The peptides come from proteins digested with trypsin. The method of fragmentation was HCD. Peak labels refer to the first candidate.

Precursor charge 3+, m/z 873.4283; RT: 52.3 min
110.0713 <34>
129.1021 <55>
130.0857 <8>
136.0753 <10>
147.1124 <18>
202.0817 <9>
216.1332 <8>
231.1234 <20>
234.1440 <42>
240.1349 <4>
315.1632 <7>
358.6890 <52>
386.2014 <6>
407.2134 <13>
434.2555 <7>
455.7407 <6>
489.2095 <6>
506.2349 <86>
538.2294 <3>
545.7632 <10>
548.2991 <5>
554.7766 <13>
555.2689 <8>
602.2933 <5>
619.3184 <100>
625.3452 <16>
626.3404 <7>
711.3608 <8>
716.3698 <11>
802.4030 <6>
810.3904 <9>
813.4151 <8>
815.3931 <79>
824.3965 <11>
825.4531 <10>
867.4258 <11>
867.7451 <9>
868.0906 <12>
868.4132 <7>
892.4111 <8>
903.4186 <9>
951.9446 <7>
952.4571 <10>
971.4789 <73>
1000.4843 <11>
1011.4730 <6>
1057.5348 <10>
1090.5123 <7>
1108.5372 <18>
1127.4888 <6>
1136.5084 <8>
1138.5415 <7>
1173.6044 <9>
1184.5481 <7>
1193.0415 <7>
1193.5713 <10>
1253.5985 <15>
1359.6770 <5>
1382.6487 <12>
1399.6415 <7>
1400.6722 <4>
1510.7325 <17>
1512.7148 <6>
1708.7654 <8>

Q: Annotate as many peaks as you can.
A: imm H (110.07) | y1-H2O (129.10) | y1-NH3 (130.09) | imm Y (136.08) | y1 (147.11) | int(NS) (202.08) | y2-H2O (216.13) | y2 (234.14) | int(NSI) (315.16) | b6^2+ (358.69) | b7^2+ (407.21) | y4 (434.26) | b8^2+ (455.74) | b4-NH3 (489.21) | b4 (506.23) | int(PYYN) (538.23) | y9-H2O^2+ (545.76) | y5 (548.30) | y9^2+ (554.78) | b5-NH3 (602.29) | b5 (619.32) | y6 (711.36) | b6 (716.37) | b7 (813.42) | b14-H2O^2+ (815.39) | b14^2+ (824.40) | prec-H2O^3+ (867.43) | prec-NH3^3+ (867.75) | y15^2+ (903.42) | y16^2+ (951.94) | y8 (971.48) | y17^2+ (1000.48) | y9-H2O (1090.51) | y9 (1108.54) | b19^2+ (1136.51) | b20-NH3^2+ (1184.55) | b11 (1253.60) | b12 (1382.65) | b13 (1510.73)

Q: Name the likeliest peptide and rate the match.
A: RSFDIPPPPMDEKHPYYNSISK
Confidence: 0.99

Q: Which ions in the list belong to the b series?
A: b4, b5, b6, b7, b8, b11, b12, b13, b14 and b19.

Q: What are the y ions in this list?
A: y1, y2, y4, y5, y6, y8, y9, y15, y16 and y17.

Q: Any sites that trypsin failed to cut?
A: The enzyme failed to cut after R1 and K13, giving a count of 2.